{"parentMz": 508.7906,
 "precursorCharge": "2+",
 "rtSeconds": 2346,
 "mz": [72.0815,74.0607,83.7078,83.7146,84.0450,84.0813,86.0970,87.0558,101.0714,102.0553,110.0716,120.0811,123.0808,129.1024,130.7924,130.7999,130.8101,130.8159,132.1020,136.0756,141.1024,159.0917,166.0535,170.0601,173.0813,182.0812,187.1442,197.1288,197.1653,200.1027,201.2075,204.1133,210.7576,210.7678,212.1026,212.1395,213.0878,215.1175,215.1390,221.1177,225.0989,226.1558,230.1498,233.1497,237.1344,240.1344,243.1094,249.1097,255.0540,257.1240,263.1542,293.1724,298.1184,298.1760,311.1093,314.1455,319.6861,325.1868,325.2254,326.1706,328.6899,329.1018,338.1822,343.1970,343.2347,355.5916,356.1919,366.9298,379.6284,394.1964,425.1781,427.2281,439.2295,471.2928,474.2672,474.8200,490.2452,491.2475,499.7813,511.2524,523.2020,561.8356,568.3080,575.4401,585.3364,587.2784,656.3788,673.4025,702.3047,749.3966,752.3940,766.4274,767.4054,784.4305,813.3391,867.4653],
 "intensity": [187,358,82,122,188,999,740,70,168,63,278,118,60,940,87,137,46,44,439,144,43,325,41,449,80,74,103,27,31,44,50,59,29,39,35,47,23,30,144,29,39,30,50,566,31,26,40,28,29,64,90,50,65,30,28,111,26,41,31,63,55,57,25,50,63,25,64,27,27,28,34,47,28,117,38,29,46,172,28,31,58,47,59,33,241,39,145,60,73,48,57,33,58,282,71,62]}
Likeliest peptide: KTLGANAQTL (confidence 0.99)
Molecular formula: C43H77N13O15 | Precursor error: +0.4 ppm | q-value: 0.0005 | Protein match: Anaphase-promoting complex subunit 7 (ANAPC7, Q9UJX3) | Protein positions: 401-410 | Residues the ladder does not order: K1-T2, G4-A5
Peak identities: 74.06 [T immonium]; 84.05 [Q-NH3 immonium]; 84.08 [K-NH3 immonium]; 86.10 [L/I immonium]; 87.06 [N immonium]; 101.07 [Q immonium]; 132.10 [y1]; 212.14 [b2-H2O]; 215.14 [y2-H2O]; 230.15 [b2]; 233.15 [y2]; 243.11 [internal GAN]; 257.12 [internal ANA]; 293.17 [b6++]; 314.15 [internal NAQ]; 319.69 [b7-H2O++]; 325.23 [b3-H2O]; 328.69 [b7++]; 343.20 [y3-H2O]; 343.23 [b3]; 356.19 [internal LGAN]; 471.29 [b5]; 499.78 [parent-H2O++]; 568.31 [b6-NH3]; 585.34 [b6]; 656.38 [b7]; 766.43 [b8-H2O]; 767.41 [b8-NH3]; 784.43 [b8]; 867.47 [b9-H2O]

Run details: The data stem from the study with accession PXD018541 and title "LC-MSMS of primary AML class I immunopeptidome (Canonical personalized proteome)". organism=Homo sapiens. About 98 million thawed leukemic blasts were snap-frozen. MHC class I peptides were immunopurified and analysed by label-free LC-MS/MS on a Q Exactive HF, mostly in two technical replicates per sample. Sample details: material: leukemic blasts; clinical group: acute myeloid leukemia; extract: MHC class I peptides. No enzymatic digestion preceded the measurement of these peptides. MS instrument: Q Exactive HF.